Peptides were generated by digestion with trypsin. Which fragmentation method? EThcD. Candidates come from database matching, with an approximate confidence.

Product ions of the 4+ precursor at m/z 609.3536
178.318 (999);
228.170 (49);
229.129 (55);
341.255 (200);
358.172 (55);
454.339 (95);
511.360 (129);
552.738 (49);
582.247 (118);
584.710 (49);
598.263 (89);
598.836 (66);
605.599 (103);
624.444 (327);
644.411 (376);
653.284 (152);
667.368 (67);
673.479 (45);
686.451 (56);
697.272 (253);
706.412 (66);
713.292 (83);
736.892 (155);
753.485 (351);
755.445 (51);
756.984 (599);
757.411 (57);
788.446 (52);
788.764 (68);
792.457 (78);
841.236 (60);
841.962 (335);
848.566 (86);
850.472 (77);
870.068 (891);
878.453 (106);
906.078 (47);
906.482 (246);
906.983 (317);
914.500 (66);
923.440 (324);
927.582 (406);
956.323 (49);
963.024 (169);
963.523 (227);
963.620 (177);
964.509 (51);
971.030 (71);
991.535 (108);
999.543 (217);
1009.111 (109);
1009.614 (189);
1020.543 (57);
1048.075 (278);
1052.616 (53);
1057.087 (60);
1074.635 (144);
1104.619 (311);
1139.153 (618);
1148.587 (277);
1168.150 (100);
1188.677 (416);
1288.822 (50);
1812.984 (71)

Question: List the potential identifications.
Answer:
  LPILGIELPRPAKPLLDYMER (0.99)

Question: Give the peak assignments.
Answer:
m/z 228.170: c2
m/z 341.255: c3
m/z 454.339: c4
m/z 511.360: c5
m/z 582.247: z4
m/z 598.263: y4
m/z 624.444: c6
m/z 644.411: c12^2
m/z 697.272: z5
m/z 713.292: y5
m/z 736.892: z12^2
m/z 753.485: c7
m/z 756.984: c14^2
m/z 841.962: z14^2
m/z 870.068: c16^2
m/z 906.482: z15^2
m/z 906.983: z15^2 13C
m/z 923.440: z7
m/z 927.582: c17^2
m/z 963.024: z16^2
m/z 963.523: z16^2 13C
m/z 963.620: c9
m/z 971.030: y16^2
m/z 991.535: z17^2
m/z 999.543: y17^2
m/z 1009.111: c18^2
m/z 1009.614: c18^2 13C
m/z 1048.075: z18^2
m/z 1074.635: c19^2
m/z 1104.619: z19^2
m/z 1139.153: c20^2
m/z 1148.587: z9